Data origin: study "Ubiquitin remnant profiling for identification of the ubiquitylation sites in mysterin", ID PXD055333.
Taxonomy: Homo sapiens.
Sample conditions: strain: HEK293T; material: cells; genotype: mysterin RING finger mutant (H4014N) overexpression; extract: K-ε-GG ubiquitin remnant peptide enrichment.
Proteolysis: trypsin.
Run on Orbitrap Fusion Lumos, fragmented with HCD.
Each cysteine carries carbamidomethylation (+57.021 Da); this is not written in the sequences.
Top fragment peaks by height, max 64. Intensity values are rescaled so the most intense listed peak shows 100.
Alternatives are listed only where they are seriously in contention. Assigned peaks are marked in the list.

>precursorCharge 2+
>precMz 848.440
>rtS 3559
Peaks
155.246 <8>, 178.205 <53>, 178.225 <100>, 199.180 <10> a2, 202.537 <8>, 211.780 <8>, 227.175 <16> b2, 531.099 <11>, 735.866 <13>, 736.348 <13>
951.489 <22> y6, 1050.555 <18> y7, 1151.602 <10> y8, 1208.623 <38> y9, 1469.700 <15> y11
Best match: LITCGTVEEK(+114.04)IYR
How sure: highly likely
Mods: a diglycine remnant of ubiquitin on K10
Elemental formula: C73H122N20O24S
Calculated monoisotopic mass: 1694.8662 Da
Backbone bonds with an ion: 5 of 12
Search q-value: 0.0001
Residues the ladder does not order: T3-C4, E8-R13